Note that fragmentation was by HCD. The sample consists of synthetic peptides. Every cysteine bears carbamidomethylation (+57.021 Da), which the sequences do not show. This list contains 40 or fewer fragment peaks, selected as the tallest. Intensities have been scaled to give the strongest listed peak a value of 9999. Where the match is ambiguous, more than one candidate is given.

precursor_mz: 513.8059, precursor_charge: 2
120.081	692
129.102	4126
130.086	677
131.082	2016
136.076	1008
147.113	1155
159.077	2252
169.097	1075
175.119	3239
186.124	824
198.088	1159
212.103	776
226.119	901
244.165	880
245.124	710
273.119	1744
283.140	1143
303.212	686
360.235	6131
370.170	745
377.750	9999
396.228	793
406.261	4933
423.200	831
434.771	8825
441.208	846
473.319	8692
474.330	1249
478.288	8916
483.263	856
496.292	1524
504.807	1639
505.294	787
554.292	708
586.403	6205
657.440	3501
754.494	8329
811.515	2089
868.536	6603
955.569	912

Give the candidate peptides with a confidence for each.
ASGGPALLGKR, 99%

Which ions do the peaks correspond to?
m/z 175.119: y(1)
m/z 303.212: y(2)
m/z 360.235: y(3)
m/z 473.319: y(4)
m/z 586.403: y(5)
m/z 657.440: y(6)
m/z 754.494: y(7)
m/z 377.750: y(7)²⁺
m/z 811.515: y(8)
m/z 406.261: y(8)²⁺
m/z 868.536: y(9)
m/z 434.771: y(9)²⁺
m/z 955.569: y(10)
m/z 478.288: y(10)²⁺
m/z 159.077: b(2)
m/z 273.119: b(4)
m/z 370.170: b(5)
m/z 441.208: b(6)
m/z 554.292: b(7)
m/z 198.088: b(3)-H2O
m/z 423.200: b(6)-H2O
m/z 131.082: a(2)
m/z 245.124: a(4)
m/z 505.294: prec-NH3²⁺
m/z 169.097: internal PA
m/z 186.124: internal GK
m/z 212.103: internal GGP
m/z 226.119: internal GPA
m/z 283.140: internal GGPA

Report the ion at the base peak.
The annotation at m/z 377.750 is y(7)²⁺, which stands for the last 7 residues (PALLGKR), charge 2+.

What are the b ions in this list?
b2, b4, b5, b6 and b7.

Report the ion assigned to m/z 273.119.
At m/z 273.119: b(4), corresponding to the first 4 residues (ASGG), charge 1+.